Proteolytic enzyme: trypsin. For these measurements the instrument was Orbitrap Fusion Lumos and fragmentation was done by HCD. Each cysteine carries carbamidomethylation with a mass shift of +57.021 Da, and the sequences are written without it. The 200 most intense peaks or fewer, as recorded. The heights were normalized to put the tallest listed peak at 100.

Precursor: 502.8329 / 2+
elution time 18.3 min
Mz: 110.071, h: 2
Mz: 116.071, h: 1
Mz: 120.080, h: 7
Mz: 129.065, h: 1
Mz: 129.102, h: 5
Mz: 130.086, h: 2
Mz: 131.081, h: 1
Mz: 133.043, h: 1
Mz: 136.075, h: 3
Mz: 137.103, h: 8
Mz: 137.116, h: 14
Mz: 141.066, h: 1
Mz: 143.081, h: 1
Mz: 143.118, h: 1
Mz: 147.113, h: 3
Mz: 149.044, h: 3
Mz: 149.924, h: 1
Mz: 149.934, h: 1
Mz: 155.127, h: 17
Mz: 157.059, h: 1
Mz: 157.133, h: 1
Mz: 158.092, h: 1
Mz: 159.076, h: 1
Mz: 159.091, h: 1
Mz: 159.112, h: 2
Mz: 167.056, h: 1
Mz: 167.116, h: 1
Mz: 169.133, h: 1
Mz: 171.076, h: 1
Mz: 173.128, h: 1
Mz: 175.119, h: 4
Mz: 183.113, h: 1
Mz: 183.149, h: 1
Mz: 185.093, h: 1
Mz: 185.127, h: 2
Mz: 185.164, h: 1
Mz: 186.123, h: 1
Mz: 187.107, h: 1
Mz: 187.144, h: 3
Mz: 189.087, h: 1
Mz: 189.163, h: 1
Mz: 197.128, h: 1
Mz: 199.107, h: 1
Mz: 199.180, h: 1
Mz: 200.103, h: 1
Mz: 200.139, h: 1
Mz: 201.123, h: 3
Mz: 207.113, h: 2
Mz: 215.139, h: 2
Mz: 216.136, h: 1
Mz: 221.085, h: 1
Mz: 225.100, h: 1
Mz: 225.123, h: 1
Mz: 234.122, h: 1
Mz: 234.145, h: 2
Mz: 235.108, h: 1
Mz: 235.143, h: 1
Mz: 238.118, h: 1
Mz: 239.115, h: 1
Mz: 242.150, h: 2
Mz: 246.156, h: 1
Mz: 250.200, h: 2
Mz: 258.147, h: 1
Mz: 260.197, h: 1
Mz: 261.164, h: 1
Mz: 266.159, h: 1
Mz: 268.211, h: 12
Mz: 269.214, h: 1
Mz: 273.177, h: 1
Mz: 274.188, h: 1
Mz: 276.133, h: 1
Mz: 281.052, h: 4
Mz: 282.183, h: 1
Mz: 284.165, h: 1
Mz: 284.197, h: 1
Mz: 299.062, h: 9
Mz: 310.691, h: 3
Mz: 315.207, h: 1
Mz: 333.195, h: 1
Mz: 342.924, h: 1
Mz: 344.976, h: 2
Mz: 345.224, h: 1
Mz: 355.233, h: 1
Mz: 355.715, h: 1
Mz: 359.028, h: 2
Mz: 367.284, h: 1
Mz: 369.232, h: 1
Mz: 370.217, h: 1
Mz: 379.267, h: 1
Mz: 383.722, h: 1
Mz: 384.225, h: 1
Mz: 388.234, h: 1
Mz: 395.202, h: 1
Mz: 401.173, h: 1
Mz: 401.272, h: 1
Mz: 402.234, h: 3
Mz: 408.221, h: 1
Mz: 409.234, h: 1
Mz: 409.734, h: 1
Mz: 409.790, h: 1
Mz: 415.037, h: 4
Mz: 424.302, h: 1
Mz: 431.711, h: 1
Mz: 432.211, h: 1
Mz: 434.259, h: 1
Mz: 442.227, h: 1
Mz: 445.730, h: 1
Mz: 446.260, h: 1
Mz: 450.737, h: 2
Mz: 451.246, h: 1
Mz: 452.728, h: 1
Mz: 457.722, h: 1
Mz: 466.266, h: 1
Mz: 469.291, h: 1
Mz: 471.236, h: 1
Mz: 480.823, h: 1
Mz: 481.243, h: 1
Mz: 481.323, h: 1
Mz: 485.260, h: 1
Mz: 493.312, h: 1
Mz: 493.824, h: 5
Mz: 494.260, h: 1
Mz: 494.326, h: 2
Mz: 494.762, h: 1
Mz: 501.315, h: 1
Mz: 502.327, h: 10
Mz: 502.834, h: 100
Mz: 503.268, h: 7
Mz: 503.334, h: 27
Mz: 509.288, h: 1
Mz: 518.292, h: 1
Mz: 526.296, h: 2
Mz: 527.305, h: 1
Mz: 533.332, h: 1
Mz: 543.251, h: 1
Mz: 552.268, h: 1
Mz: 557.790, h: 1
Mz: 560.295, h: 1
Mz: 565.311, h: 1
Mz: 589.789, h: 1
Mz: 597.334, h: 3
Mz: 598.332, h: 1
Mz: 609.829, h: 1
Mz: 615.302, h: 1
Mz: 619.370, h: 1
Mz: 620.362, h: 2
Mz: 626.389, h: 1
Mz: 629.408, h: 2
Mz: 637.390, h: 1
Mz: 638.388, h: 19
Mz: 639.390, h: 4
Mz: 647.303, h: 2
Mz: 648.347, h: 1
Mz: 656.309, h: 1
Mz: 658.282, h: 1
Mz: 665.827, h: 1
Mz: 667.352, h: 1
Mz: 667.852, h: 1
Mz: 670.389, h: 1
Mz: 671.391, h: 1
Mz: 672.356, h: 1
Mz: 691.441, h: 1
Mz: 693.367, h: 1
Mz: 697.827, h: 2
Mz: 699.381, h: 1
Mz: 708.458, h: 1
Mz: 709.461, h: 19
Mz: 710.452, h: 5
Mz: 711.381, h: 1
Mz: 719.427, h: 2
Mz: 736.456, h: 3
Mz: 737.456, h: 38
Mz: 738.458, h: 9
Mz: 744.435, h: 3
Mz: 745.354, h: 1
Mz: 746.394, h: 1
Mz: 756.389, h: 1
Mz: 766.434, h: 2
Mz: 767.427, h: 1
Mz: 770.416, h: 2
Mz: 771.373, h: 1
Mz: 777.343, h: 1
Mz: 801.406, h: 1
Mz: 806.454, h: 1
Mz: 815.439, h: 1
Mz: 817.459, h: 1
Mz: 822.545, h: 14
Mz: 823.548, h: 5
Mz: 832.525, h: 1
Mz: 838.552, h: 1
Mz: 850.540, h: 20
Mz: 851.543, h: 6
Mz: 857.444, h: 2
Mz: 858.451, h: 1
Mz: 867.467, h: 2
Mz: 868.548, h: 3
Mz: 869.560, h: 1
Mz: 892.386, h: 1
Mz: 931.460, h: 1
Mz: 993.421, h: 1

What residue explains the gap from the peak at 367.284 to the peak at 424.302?
A gap of 57.018 fits glycine (G), residue mass 57.021.

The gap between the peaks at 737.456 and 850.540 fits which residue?
The peaks are 113.084 apart, matching leucine or isoleucine (L/I) with residue mass 113.084.

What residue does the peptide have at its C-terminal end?
K, that is, lysine.

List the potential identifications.
R(+10)LVTTGVLK(+8), probability 0.98

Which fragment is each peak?
155.127: y1 +K(+8), 268.211: y2 +L, 367.284: y3 +V, 424.302: y4 +G, 838.552: y8, 379.267: b3 +R(+10)LV, 638.388: b6 +TTG, 737.456: b7 +V, 369.232: b7++, 850.540: b8 +L, 137.116: y1-H2O, 250.200: y2-H2O, 282.183: b5-H2O++, 310.691: b6-H2O++, 832.525: b8-H2O, 709.461: a7, 822.545: a8, 493.824: precursor-H2O++, 502.834: precursor++, 258.147: TGV internal, 269.214: y2 iso1, 494.326: precursor-H2O++ iso1, 503.334: precursor++ iso1, 639.390: b6 iso1, 738.458: b7 iso1, 823.548: a8 iso1, 851.543: b8 iso1

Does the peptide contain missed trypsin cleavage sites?
It has none.

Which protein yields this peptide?
Histone H1.0 (H1-0, P07305), residues 74 to 82.

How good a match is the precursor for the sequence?
Calc. m/z 502.8327, error +0.4 ppm.

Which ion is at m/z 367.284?
The annotation at m/z 367.284 is y3, which stands for the last 3 residues (VLK), charge 1+.